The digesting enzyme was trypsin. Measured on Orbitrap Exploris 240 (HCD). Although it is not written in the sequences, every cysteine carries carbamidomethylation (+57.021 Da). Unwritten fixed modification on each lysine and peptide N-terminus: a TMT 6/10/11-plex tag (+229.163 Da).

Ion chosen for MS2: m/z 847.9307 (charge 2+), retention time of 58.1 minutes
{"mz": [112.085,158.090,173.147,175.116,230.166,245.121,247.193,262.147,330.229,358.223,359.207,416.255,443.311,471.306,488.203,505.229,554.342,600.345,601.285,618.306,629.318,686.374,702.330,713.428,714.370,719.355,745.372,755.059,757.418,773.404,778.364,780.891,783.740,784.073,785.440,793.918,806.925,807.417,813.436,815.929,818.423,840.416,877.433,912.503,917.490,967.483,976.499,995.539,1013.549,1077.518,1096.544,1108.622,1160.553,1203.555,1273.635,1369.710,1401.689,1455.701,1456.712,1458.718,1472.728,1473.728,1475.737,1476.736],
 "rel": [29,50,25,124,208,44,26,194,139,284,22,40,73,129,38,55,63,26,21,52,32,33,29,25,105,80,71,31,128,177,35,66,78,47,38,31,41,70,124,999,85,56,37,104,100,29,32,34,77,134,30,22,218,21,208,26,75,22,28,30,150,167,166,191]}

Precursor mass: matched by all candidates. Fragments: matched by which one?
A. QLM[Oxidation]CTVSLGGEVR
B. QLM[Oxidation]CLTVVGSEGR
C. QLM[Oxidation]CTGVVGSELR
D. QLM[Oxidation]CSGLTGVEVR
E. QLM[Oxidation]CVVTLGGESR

E, that is, QLM[Oxidation]CVVTLGGESR. Matching the b and y ions to the spectrum gives 6 for A, 7 for B, 6 for C, 6 for D and 12 for E.

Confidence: 0.99
What each peak is: 175.12 y1 +R; 262.15 y2 +S; 505.23 y5 +GGE; 618.31 y6 +L; 719.36 y7 +T; 818.42 y8 +V; 917.49 y9 +V; 1077.52 y10 +C; 358.22 b1 +Q; 471.31 b2 +L; 778.36 b4 +M[Oxidation]C; 877.43 b5 +V; 976.50 b6 +V; 158.09 y1-NH3; 245.12 y2-NH3; 488.20 y5-NH3; 601.29 y6-NH3; 702.33 y7-NH3; 1160.55 y11-CH4SO; 1273.64 y12-CH4SO; 554.34 b3-CH4SO; 714.37 b4-CH4SO; 813.44 b5-CH4SO; 912.50 b6-CH4SO; 1013.55 b7-CH4SO; 1369.71 b11-CH4SO; 330.23 a1; 443.31 a2; 815.93 precursor-CH4SO 2+; 112.09 immonium R-NH3; 230.17 cleaved tag